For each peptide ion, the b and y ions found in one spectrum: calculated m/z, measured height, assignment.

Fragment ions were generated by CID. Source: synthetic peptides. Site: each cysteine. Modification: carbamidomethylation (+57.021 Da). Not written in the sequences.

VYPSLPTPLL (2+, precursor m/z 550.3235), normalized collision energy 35
245.186 20 y2
263.139 40 b2
342.239 190 y3
443.286 100 y4
447.224 40 b4
540.339 999 y5
560.308 460 b5
657.361 40 b6
740.455 20 y7
758.408 210 b7
837.508 50 y8
855.461 60 b8
968.545 150 b9

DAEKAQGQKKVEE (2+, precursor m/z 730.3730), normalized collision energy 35
277.103 20 y2
316.114 40 b3
376.171 20 y3
444.209 30 b4
473.254 30 y8^2
504.266 140 y4
508.772 20 y9^2
515.246 80 b5
542.791 140 b10^2
572.820 270 y10^2
592.325 639 b11^2
632.361 110 y5
637.341 130 y11^2
643.305 120 b6
656.846 999 b12^2
672.859 350 y12^2
700.326 20 b7
817.441 170 y7
828.385 50 b8
945.500 30 y8
956.480 130 b9
1016.537 230 y9
1084.575 140 b10
1183.643 60 b11

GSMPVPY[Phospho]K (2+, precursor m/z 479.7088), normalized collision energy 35
276.101 70 b3
342.162 320 y5^2
373.154 20 b4
390.142 10 y2
407.682 320 y6^2
451.198 40 y7^2
472.222 80 b5
487.195 140 y3
586.264 30 y4
683.316 999 y5
814.357 20 y6

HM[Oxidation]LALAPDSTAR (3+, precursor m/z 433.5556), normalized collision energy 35
291.657 20 b5^2
323.661 999 y6^2
327.176 230 b6^2
359.180 70 y7^2
375.702 20 b7^2
415.722 20 y8^2
469.223 20 b4
476.731 10 b9^2
549.263 30 y5
582.307 130 b5
646.315 220 y6
653.344 450 b6

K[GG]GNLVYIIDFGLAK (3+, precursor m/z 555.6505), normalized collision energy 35
218.150 40 y2
264.150 10 b4^2
268.166 10 y5^2
300.167 130 b2
313.685 180 b5^2
331.234 80 y3
382.221 260 y7^2
388.255 110 y4
395.216 330 b6^2
414.210 10 b3
438.763 320 y8^2
451.758 999 b7^2
508.300 460 b8^2
520.295 939 y9^2
527.294 320 b4
535.324 260 y5
565.814 60 b9^2
569.829 30 y10^2
626.362 599 b5
639.348 110 b10^2
650.351 749 y6
667.859 100 b11^2
683.392 10 y12^2
711.903 30 y13^2
724.401 200 b12^2
759.919 110 b13^2
763.435 989 y7
789.425 569 b6
876.519 230 y8
902.509 240 b7
1039.582 220 y9

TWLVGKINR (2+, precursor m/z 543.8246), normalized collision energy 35
175.119 383 y1
265.674 14 y4^2
288.134 862 b2
289.162 192 y2
294.185 41 y5^2
343.205 68 b6^2
399.747 68 b7^2
400.261 493 y7^2
401.218 753 b3
402.246 452 y3
456.769 96 b8^2
493.301 274 y8^2
500.287 342 b4
530.341 329 y4
557.308 82 b5
587.362 999 y5
685.403 233 b6
686.431 944 y6
798.487 123 b7
799.515 739 y7
912.530 329 b8

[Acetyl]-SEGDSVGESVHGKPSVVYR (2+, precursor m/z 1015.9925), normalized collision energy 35
338.182 30 y2
431.141 20 b4
437.251 50 y3
518.173 50 b5
521.793 60 y9^2
536.319 20 y4
563.736 20 b11^2
571.327 30 y10^2
614.844 100 y11^2
617.241 50 b6
623.351 20 y5
656.294 20 b13^2
674.263 50 b7
679.365 20 y12^2
704.821 10 b14^2
707.875 170 y13^2
720.404 999 y6
757.410 70 y14^2
800.926 649 y15^2
803.305 40 b8
848.499 130 y7
858.439 40 y16^2
886.950 230 y17^2
890.337 10 b9
905.520 639 y8
951.471 60 y18^2
989.406 20 b10
1042.579 509 y9
1126.465 200 b11
1141.648 90 y10
1183.486 80 b12
1228.680 160 y11
1311.581 340 b13
1357.722 30 y12
1414.744 160 y13
1513.812 10 y14
1594.734 30 b16
1693.803 20 b17
1856.866 20 b18

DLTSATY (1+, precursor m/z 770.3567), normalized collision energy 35
229.118 10 b2
283.129 20 y2
330.166 40 b3
354.166 10 y3
417.198 30 b4
441.198 60 y4
488.235 470 b5
542.246 110 y5
589.283 999 b6

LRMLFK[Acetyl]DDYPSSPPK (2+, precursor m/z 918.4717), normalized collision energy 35
341.218 270 y3
428.250 50 y4
514.317 30 b4
515.282 20 y5
531.276 20 b8^2
612.335 150 y6
612.808 90 b9^2
661.385 30 b5
704.850 30 b11^2
775.398 699 y7
796.893 10 b13^2
831.491 70 b6
845.419 10 b14^2
861.930 30 y14^2
890.425 270 y8
946.518 310 b7
1005.452 80 y9
1061.545 999 b8
1175.558 50 y10
1224.608 300 b9
1321.661 20 b10
1322.626 30 y11
1408.693 90 b11
1435.710 10 y12
1495.725 480 b12
1566.751 30 y13

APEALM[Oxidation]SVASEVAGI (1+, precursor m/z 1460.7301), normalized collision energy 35
482.261 30 b5
629.296 110 b6
716.328 70 b7
745.409 30 y8
815.397 310 b8
832.441 20 y9
886.434 280 b9
973.466 50 b10
979.477 40 y10
1092.561 20 y11
1102.509 410 b11
1201.577 989 b12
1272.614 999 b13
1329.635 300 b14
1389.693 30 y14

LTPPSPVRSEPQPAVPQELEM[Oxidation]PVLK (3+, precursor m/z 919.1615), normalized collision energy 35
600.321 40 y10^2
733.900 10 y13^2
778.925 100 b15^2
848.499 999 b8
1199.634 100 y10
1222.646 20 y22^2
1271.173 40 y23^2
1556.843 20 b15

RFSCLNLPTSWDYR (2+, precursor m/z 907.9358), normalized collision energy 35
304.177 10 b2
338.182 719 y2
551.240 10 b4
664.324 20 b5
681.835 10 b11^2
726.321 10 y5
778.366 50 b6
891.451 150 b7
924.421 60 y7
1037.505 30 y8
1089.551 20 b9
1151.548 20 y9
1176.583 30 b10
1264.632 10 y10
1362.662 30 b11
1477.689 999 b12
1511.695 20 y12
1640.753 30 b13
1658.763 30 y13

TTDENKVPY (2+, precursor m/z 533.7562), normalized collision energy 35
182.081 20 y1
203.103 20 b2
279.134 839 y2
378.202 20 y3
443.219 100 b8^2
447.172 10 b4
620.340 20 y5
689.310 70 b6
749.383 10 y6
788.378 999 b7
864.410 70 y7